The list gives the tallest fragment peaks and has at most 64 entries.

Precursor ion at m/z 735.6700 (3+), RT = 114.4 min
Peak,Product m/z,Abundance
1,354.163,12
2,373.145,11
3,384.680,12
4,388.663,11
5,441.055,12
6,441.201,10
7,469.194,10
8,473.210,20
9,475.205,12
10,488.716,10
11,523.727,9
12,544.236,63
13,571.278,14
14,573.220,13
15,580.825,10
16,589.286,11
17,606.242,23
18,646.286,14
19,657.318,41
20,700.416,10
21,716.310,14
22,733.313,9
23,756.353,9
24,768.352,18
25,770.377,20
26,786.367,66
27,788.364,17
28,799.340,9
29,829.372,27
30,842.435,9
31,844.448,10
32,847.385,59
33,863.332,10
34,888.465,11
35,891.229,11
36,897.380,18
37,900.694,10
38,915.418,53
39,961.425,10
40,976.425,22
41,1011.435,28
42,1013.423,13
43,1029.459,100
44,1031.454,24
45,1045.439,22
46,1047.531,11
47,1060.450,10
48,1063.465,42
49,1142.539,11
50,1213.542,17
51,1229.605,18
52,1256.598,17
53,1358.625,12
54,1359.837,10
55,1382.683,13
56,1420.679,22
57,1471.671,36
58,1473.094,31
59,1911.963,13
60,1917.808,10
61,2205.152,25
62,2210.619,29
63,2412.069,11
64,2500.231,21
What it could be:
  TDLEM(+15.99)QIESLNEELAYM(+31.99)K (high, 90%)
Elemental formula: C92H149N21O37S2
Calculated mass: 2203.9865 Da
Error: +0.8 ppm
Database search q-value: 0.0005
Neutral mass: 2203.988 Da
Fragment ions: {"y3": 473.210, "y4": 544.236, "y5": 657.318, "y6": 786.367, "y7": 915.418, "y8": 1029.459, "y9": 1142.539, "y11": 1358.625, "y12": 1471.671, "b5": 606.242, "b7": 847.385, "b8": 976.425, "b9": 1063.465, "y6-H2O": 768.352, "y6-H2O++": 384.680, "y8-H2O": 1011.435, "b4-H2O": 441.201, "b7-H2O": 829.372, "b9-H2O": 1045.439}

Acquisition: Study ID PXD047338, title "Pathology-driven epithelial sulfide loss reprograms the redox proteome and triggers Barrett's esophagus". The origin of the sample is Homo sapiens. The digest was prepared with trypsin. Instrument for these spectra: timsTOF Pro 2.